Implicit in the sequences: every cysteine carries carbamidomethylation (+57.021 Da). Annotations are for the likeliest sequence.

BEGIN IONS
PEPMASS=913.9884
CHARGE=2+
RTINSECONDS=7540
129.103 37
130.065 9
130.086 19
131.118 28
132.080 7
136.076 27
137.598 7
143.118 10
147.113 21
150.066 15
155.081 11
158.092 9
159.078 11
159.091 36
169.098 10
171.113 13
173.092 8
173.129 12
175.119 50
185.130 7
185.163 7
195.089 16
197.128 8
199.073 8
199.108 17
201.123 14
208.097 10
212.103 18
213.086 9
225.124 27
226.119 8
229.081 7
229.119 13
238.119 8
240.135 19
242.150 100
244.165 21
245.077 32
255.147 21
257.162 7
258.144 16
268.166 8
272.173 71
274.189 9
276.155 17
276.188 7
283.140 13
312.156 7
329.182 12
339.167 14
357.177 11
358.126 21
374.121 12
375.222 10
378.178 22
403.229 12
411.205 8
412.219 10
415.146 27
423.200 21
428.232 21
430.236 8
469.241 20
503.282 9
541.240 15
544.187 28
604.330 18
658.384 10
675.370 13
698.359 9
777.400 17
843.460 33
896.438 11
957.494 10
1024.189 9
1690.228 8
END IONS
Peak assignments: 147.113 (y1), 276.155 (y2), 375.222 (y3), 503.282 (y5), 604.330 (y6), 675.370 (y7), 843.460 (y9), 957.494 (y10), 242.150 (b2), 428.232 (b3), 129.103 (y1-H2O), 130.086 (y1-NH3), 258.144 (y2-H2O), 225.124 (b2-NH3), 411.205 (b3-NH3), 240.135 (int. PAA), 283.140 (int. NPA), 329.182 (int. TGAV), 357.177 (int. GAVE), 412.219 (int. TVNP), 469.241 (int. PAATGA), 159.091 (immonium W)
Rank 1: IQWIETVNPAATGAVEK
Probability: 0.99
Calculated mass: 1825.9574 Da
Precursor error: +2.6 ppm
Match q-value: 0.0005
Measured neutral mass: 1825.962 Da
Order taken from the database: I1-Q2, I4-V7, P9-A10, G13-A14

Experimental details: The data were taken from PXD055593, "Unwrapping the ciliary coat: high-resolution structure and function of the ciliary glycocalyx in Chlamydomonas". Organism(s): Chlamydomonas reinhardtii. Conditions of this sample: strain: M32; genotype: wild type; material: isolated cilia. The digest was prepared with trypsin. Fragmentation was carried out by HCD, with Q Exactive HF as the instrument.